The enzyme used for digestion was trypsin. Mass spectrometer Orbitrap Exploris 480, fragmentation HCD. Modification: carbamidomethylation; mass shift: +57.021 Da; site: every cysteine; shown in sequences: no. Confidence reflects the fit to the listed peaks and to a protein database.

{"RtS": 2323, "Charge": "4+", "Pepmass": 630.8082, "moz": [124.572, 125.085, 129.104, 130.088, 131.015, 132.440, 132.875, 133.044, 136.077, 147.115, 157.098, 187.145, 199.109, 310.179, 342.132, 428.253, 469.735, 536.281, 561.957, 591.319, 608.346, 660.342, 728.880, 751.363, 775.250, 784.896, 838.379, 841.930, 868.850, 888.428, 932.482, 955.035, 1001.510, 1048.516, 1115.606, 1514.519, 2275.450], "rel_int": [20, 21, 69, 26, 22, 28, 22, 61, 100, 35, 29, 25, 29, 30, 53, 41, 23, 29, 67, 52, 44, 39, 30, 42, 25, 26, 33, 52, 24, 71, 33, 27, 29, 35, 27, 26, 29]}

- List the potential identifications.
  {"KLEGYCSPEDVQLIHQSPEYK": "confident, 99%"}

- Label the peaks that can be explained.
  147.115 y1, 310.179 y2, 536.281 y4, 751.363 y6, 888.428 y7, 1001.510 y8, 728.880 y12(2+), 841.930 y14(2+), 428.253 b4, 591.319 b5, 838.379 b7, 129.104 y1-18, 130.088 y1-17, 784.896 y13-17(2+), 342.132 internal PED, 133.044 immonium C(cam), 136.077 immonium Y

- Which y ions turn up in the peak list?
  y1, y2, y4, y6, y7, y8, y12 and y14.

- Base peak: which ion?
  The ion immonium Y accounts for m/z 136.077: the immonium ion of tyrosine.

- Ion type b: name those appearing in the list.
  b4, b5 and b7.